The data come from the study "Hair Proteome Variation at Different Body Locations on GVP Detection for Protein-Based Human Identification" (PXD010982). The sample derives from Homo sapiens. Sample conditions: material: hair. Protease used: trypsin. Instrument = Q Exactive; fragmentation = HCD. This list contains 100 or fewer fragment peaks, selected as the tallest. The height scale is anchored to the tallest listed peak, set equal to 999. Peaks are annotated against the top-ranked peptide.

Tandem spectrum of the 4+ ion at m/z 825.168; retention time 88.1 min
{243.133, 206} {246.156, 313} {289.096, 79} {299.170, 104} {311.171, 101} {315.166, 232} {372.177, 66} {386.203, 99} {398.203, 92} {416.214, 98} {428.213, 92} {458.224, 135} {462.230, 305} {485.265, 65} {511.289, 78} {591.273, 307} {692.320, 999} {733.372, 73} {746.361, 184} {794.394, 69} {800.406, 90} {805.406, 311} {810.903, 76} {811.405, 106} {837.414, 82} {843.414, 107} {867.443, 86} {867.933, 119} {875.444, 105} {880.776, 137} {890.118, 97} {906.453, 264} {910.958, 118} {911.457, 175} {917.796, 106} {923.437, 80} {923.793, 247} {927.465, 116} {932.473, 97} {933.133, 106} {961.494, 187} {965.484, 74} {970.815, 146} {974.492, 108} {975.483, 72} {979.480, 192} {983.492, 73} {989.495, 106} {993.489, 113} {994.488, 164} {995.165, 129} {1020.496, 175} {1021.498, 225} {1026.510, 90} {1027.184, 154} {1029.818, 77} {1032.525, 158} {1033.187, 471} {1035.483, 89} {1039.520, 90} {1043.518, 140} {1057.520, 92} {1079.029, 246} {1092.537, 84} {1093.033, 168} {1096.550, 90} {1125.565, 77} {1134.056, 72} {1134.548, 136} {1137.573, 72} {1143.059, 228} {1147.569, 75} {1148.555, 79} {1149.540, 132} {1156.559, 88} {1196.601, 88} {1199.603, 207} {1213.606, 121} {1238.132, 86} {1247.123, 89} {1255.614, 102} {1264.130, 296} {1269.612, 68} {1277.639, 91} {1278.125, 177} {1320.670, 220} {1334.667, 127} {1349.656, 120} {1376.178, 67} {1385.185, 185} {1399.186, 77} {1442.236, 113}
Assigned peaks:
| m/z | ion |
|---|---|
| 246.156 | y2 +AR |
| 462.230 | y4 +SE |
| 591.273 | y5 +E |
| 692.320 | y6 +T |
| 805.406 | y7 +L |
| 906.453 | y8 +T |
| 1020.496 | y9 +N |
| 1149.540 | y10 +E |
| 1349.656 | y12 +SL |
| 810.903 | y14(2+) +RD |
| 867.443 | y15(2+) +L |
| 910.958 | y16(2+) +S |
| 979.480 | y17(2+) +H |
| 1043.518 | y18(2+) +Q |
| 1079.029 | y19(2+) +A |
| 1143.059 | y20(2+) +Q |
| 1199.603 | y21(2+) +L |
| 1264.130 | y22(2+) +E |
| 1320.670 | y23(2+) +I |
| 880.776 | y23(3+) |
| 1385.185 | y24(2+) +E |
| 923.793 | y24(3+) |
| 961.494 | y25(3+) +L |
| 995.165 | y26(3+) +T |
| 1033.187 | y27(3+) +N |
| 315.166 | b3 +TVN |
| 416.214 | b4 +T |
| 1196.601 | b21(2+) |
| 1247.123 | b22(2+) +T |
| 1134.056 | y20-H2O(2+) |
| 1134.548 | y20-NH3(2+) |
| 1255.614 | y22-NH3(2+) |
| 1376.178 | y24-H2O(2+) |
| 398.203 | b4-H2O |
| 511.289 | b5-H2O |
| 1238.132 | b22-H2O(2+) |
| 243.133 | internal LE |
| 372.177 | internal EIE |
| 458.224 | internal NTLE |
| 811.405 | y14(2+) 13C |
| 911.457 | y16(2+) 13C |
Peptide matches: {"TVNTLEIELQAQHSLRDSLENTLTESEAR": "confident, 99%"}
Chemical formula: C137H229N41O53
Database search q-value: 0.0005
Protein: Keratin, type I cuticular Ha2 (KRT32, Q14532)
Protein positions: 318-346